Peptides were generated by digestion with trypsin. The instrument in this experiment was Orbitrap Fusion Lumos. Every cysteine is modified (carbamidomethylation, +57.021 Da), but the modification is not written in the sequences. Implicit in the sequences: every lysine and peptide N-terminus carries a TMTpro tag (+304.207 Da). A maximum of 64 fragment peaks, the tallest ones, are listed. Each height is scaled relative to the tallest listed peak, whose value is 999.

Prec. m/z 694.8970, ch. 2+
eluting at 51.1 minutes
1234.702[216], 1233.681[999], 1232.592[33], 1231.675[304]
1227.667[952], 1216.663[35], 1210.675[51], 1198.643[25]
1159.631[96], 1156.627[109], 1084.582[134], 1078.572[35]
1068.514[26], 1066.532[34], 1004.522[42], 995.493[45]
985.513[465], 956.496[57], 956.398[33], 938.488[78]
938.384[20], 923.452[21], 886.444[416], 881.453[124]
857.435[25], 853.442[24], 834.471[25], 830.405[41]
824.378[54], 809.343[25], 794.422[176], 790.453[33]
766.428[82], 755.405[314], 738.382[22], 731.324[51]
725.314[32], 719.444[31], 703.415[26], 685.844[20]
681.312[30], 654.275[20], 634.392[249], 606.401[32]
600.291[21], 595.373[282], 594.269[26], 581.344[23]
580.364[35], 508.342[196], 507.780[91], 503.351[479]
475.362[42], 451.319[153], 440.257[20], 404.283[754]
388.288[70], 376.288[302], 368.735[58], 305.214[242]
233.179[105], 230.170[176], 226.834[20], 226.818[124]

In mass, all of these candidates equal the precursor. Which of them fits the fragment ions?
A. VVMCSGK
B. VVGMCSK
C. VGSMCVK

VVMCSGK (A).

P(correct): 0.99
Marked peaks: whole tag (305.21), a1 (376.29), b1 (404.28), y1 (451.32), a2 (475.36), b2 (503.35), y2 (508.34), y3 (595.37), a3 (606.40), b3 (634.39), y4-17 (738.38), y4 (755.41), a4 (766.43), b4 (794.42), b5 (881.45), y5 (886.44), y6 (985.51)